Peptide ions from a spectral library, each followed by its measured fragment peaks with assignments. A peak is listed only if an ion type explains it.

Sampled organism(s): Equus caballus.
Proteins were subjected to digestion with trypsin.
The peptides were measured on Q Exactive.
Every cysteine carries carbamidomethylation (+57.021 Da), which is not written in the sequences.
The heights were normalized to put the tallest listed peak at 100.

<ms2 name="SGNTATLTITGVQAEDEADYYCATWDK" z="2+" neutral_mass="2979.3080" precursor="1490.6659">
<masses>129.10 136.08 215.14 216.10 259.10 262.14 342.14 360.15 413.18 431.19 448.22 514.23 515.21 532.24 549.27 620.30 627.31 728.36 780.33 841.44 943.40 1106.46 1221.48 1292.53 1847.71</masses>
<heights>38 47 34 32 41 62 54 45 54 59 72 78 27 40 83 52 63 72 100 28 61 76 31 32 26</heights>
<ann>"y1-18" "imm(Y)" "internal TL" "internal NT" "b3" "y2" "b4-18" "b4" "b5-18" "b5" "y3" "b6-18" "b6-17" "b6" "y4" "y5" "b7-18" "b8-18" "y6" "b9-18" "y7" "y8" "y9" "y10" "y15-17"</ann>
</ms2>
Confidence: firm, 99%